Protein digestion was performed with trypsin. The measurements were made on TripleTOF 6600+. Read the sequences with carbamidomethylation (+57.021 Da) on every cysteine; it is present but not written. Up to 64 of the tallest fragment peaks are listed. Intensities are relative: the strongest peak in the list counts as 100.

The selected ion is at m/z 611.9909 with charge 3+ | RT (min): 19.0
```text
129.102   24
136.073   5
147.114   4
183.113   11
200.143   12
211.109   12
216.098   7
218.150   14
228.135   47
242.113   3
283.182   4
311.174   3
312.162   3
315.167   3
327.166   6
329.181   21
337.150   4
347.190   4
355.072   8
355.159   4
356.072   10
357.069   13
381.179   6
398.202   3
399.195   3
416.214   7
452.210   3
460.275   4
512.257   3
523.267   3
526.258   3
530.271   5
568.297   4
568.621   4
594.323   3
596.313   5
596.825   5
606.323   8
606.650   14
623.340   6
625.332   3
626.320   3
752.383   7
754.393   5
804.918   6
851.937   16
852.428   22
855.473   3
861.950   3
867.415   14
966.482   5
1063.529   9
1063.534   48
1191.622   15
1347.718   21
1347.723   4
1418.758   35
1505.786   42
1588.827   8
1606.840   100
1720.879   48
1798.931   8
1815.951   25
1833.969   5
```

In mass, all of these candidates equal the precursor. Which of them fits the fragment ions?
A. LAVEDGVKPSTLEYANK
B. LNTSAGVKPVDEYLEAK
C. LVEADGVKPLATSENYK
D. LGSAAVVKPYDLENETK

It's B: LNTSAGVKPVDEYLEAK. For the b and y ions, the match counts are 3 for A, 20 for B, 3 for C and 4 for D.

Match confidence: confident
Matched peaks: y(1)-18 (129.102) | immonium Y (136.073) | y(1) (147.114) | a(2) (200.143) | b(2)-17 (211.109) | NT internal (216.098) | y(2) (218.150) | b(2) (228.135) | b(3)-18 (311.174) | SAGV internal (315.167) | b(3) (329.181) | y(3) (347.190) | b(4)-18 (398.202) | b(4)-17 (399.195) | b(4) (416.214) | y(4) (460.275) | y(9)-18^2 (523.267) | b(6)-18 (526.258) | y(10)^2 (596.313) | b(12)^2 (606.323) | y(5) (623.340) | b(7)-18 (625.332) | b(7)-17 (626.320) | y(6) (752.383) | y(16)-18^2 (851.937) | y(16)-17^2 (852.428) | y(7) (867.415) | y(8) (966.482) | y(9) (1063.529) | y(10) (1191.622) | y(12) (1347.718) | y(13) (1418.758) | y(14) (1505.786) | y(15)-18 (1588.827) | y(15) (1606.840) | y(16) (1720.879) | parent (1833.969)